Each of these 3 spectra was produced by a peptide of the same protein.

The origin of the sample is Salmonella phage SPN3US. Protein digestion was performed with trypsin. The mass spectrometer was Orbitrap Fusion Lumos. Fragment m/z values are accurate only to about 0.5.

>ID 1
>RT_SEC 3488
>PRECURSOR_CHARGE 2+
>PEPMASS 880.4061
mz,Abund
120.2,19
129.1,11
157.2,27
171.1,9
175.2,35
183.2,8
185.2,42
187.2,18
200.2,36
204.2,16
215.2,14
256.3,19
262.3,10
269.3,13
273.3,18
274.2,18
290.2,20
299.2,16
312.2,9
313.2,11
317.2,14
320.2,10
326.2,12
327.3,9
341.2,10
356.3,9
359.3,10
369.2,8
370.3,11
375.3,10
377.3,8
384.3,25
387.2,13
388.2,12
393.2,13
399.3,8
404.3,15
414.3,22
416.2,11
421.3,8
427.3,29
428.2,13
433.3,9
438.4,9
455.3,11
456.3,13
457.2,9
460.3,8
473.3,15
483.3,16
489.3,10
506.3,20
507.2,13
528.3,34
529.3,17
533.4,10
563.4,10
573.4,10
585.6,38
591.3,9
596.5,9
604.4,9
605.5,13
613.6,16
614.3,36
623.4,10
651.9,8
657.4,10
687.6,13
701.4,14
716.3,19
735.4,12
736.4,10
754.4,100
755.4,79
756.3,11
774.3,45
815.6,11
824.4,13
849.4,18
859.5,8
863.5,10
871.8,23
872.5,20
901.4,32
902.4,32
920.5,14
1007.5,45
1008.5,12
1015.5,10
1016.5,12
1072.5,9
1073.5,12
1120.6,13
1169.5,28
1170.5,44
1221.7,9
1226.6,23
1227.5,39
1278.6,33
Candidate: LTDGFGPGNFPETHDR, confident
Peaks accounted for: 120.2 -> immonium F; 157.2 -> y1-H2O; 175.2 -> y1; 187.2 -> a2; 215.2 -> b2; 290.2 -> y2; 312.2 -> b3-H2O; 359.3 -> a4; 369.2 -> b4-H2O; 387.2 -> b4; 427.3 -> y3; 506.3 -> a5; 528.3 -> y4; 585.6 -> y10 2+; 591.3 -> b6; 657.4 -> y5; 687.6 -> y12 2+; 754.4 -> y6; 859.5 -> b9; 901.4 -> y7; 1015.5 -> y8; 1072.5 -> y9; 1169.5 -> y10; 1226.6 -> y11

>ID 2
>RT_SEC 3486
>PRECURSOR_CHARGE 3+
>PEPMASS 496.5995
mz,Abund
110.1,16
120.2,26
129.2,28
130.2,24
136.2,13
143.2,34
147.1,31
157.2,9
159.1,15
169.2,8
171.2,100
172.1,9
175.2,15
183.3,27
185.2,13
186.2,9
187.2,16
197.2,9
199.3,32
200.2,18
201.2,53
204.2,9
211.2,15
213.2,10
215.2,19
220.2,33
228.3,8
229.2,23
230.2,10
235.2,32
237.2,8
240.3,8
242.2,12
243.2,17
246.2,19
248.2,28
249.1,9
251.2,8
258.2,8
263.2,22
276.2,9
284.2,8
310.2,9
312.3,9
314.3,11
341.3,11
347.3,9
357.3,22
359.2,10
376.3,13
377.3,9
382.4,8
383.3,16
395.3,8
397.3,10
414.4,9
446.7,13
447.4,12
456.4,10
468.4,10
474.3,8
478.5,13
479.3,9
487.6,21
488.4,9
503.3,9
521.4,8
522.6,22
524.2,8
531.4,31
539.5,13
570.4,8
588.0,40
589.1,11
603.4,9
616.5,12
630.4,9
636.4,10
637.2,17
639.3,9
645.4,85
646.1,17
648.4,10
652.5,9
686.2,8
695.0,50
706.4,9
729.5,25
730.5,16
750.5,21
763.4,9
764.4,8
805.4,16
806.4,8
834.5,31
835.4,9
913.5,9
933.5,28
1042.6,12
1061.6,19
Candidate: VVDIQVWRDETK, confident
Peaks accounted for: 129.2 -> y1-H2O; 147.1 -> y1; 159.1 -> immonium W; 171.2 -> a2; 199.3 -> b2; 248.2 -> y2; 314.3 -> b3; 359.2 -> y3-H2O; 474.3 -> y4-H2O; 531.4 -> y8 2+; 588.0 -> y9 2+; 630.4 -> y5-H2O; 636.4 -> b6-H2O or y10-H2O 2+; 645.4 -> y10 2+; 648.4 -> y5; 695.0 -> y11 2+; 834.5 -> y6; 835.4 -> y6 isotope; 933.5 -> y7; 1061.6 -> y8

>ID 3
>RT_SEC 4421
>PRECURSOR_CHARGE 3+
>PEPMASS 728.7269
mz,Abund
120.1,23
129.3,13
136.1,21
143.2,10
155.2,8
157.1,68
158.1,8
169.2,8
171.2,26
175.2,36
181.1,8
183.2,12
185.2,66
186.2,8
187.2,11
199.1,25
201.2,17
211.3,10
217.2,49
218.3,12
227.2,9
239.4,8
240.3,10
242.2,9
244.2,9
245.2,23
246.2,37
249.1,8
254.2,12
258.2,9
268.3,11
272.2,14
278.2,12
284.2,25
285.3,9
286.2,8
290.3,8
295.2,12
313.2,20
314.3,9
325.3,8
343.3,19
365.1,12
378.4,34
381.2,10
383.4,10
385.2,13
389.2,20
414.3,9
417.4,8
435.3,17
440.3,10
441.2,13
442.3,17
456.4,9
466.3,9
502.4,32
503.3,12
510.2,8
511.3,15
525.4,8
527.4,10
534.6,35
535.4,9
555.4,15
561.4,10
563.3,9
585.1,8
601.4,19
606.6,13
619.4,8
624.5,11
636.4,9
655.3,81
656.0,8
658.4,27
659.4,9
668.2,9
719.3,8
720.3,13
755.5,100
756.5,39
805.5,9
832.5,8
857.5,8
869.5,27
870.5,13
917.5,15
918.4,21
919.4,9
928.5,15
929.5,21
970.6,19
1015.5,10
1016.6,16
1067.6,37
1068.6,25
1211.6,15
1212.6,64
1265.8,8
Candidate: AIVTGLYNSPTPTNPGVLVDR, confident
Peaks accounted for: 136.1 -> immonium Y; 157.1 -> y1-H2O or a2; 175.2 -> y1; 185.2 -> b2; 284.2 -> b3; 290.3 -> y2; 378.4 -> y7 2+; 385.2 -> b4; 389.2 -> y3; 414.3 -> a5; 442.3 -> b5; 502.4 -> y4; 503.3 -> y4 isotope; 527.4 -> a6; 534.6 -> y10 2+; 555.4 -> b6; 585.1 -> y11 2+; 601.4 -> y5; 658.4 -> y6; 659.4 -> y6 isotope; 755.5 -> y7; 756.5 -> y7 isotope; 832.5 -> b8; 869.5 -> y8; 870.5 -> y8 isotope; 970.6 -> y9; 1016.6 -> b10; 1067.6 -> y10; 1068.6 -> y10 isotope; 1265.8 -> y12

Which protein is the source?
DNA-directed RNA polymerase (SPN3US_0034, G5DEC7).

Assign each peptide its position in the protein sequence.
VVDIQVWRDETK (307-318), LTDGFGPGNFPETHDR (668-683), AIVTGLYNSPTPTNPGVLVDR (692-712).

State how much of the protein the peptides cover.
Out of 745 residues, 49; that is 7%.